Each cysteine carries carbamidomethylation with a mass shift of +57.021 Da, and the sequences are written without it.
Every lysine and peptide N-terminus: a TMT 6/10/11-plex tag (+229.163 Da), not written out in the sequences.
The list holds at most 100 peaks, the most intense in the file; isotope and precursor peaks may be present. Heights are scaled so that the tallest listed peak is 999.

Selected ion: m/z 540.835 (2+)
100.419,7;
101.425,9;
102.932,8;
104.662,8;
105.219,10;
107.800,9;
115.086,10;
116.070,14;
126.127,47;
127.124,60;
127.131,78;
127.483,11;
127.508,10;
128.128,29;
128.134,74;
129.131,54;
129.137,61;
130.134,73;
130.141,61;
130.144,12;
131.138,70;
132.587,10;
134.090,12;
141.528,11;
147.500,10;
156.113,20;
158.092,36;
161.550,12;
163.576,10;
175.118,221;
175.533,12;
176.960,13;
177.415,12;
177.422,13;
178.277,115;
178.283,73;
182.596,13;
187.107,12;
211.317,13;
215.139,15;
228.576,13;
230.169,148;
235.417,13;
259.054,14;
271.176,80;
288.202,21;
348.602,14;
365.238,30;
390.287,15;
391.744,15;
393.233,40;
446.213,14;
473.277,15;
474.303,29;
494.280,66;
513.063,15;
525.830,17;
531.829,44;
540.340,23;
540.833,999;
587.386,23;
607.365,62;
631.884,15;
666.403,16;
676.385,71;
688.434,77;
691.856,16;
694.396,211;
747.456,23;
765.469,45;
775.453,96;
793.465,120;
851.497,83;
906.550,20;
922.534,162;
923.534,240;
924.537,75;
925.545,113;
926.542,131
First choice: YTISVLR (99%)
Modified residues: only the fixed ones | Elemental formula: C47[13C]4H86N11[15N]O13 | Monoisotopic mass: 1079.6542 Da | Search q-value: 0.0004 | Observed mass: 1079.655 Da | Order taken from the database: none
What each peak is:
540.83	parent(2+)
175.12	y1
694.40	b4
230.17	tag ion
793.47	b5
775.45	b5-18
271.18	y2-17
127.13	reporter ion
688.43	y6
128.13	reporter ion
130.13	reporter ion
676.39	b4-18
131.14	reporter ion
494.28	b2
607.37	b3
130.14	reporter ion
129.14	reporter ion
127.12	reporter ion
129.13	reporter ion
126.13	reporter ion
765.47	a5
531.83	parent-18(2+)
393.23	b1
158.09	y1-17
365.24	a1
474.30	y4
128.13	reporter ion
587.39	y5
288.20	y2
906.55	b6
666.40	a4
215.14	int TI
187.11	int SV
130.14	reporter ion

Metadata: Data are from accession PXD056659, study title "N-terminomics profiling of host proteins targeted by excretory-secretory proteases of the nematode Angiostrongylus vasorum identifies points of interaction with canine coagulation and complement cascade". The study's record names Canis lupus familiaris and Angiostrongylus vasorum. ProteoMiner enrichment, reduction/alkylation, TMT10plex N-terminal labelling, pooling, trypsin digestion, HPG-ALD polymer negative selection (TAILS), C18 cleanup; nanoLC C18 Orbitrap Fusion Lumos DDA, HCD, positive mode. Conditions of this sample: material: serum; health: healthy; tmt channels: Angiostrongylus vasorum ESP-treated and PBS control, 5 dogs each; extract: post-polymer N-terminal peptides (TAILS). The proteins had been digested by trypsin. MS2 spectra: HCD, acquired on Orbitrap Fusion Lumos.